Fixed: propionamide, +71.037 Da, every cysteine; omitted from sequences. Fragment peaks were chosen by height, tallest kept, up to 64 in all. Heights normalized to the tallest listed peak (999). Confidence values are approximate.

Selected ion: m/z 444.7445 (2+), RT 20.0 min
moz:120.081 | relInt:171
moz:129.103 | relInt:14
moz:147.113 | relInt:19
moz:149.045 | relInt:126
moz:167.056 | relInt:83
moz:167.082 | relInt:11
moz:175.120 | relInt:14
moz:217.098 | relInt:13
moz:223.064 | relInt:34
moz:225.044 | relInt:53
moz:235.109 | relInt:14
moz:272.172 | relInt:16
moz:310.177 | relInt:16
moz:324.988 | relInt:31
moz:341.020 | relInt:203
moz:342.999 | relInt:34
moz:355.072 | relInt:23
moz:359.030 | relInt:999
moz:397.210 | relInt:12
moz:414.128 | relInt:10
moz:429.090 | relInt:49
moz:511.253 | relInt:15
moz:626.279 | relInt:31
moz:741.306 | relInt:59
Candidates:
1. NNIEAVTK - 0.60
2. something unlisted - 0.40
Neutral mass: 887.474 Da
Fragment matches: y1 = 147.113, y1-H2O = 129.103
Probable co-eluting peptide: FDDNSYK (2+, m/z 444.69): y2 = 310.177, y3 = 397.210, y4 = 511.253, y5 = 626.279, y6 = 741.306

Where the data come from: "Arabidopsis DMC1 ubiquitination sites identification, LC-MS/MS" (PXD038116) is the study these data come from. Conditions of this sample: organism: Arabidopsis thaliana; material: recombinant DMC1 protein purified from Escherichia coli; treatment: in vitro ubiquitination assay. The sample was digested using trypsin. The instrument in this experiment was Orbitrap Fusion Lumos.